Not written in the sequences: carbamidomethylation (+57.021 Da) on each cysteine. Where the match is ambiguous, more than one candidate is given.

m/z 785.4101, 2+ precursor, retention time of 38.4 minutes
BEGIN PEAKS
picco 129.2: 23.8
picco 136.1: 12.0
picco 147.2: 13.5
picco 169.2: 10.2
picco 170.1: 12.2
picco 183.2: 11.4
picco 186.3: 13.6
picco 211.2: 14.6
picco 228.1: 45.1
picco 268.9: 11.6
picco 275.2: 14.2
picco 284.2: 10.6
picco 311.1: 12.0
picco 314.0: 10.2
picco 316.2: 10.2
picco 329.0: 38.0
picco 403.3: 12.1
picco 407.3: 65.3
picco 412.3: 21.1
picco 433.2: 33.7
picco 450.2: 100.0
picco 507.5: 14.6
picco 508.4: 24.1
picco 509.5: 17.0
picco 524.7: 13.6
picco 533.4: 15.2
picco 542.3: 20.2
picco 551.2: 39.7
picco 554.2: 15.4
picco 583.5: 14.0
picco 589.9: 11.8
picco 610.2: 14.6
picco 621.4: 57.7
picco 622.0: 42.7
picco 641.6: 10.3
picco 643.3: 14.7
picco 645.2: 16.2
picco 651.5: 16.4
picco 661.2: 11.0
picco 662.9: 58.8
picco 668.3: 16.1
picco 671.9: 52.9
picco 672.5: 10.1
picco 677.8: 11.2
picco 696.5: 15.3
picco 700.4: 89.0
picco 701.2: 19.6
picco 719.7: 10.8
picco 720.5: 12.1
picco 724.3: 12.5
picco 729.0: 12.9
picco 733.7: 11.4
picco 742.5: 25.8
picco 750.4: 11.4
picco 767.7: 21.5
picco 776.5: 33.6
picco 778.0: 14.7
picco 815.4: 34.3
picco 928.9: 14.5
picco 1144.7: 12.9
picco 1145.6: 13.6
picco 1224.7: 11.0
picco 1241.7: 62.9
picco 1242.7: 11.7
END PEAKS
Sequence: LNTPTDLDPNDVKK (confidence 0.99)
Mods: none | Molecular formula: C67H112N18O25 | Monoisotopic mass: 1568.8046 Da | Error: +0.7 ppm | Explained intensity: 35% | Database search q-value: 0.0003 | Residues whose order the peaks leave open: T5-L7, P9-V12
Fragment ions: y1 = 147.2, y2 = 275.2, y6 = 700.4, y7 = 815.4, y10 = 1144.7, y11 = 1241.7, y11^2+ = 621.4, y12^2+ = 671.9, y13^2+ = 729.0, b2 = 228.1, b3 = 329.0, y11-17 = 1224.7, b2-17 = 211.2, b3-18 = 311.1, precursor-18^2+ = 776.5, y11 isotope = 1242.7

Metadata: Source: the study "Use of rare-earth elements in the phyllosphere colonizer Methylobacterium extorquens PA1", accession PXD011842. Sample species: Methylorubrum extorquens PA1. Experimental condition: strain: PA1; material: bacterial cells. The enzyme used for digestion was trypsin. Which instrument and fragmentation? Orbitrap Fusion and HCD. Fragment m/z values are accurate only to about 0.5.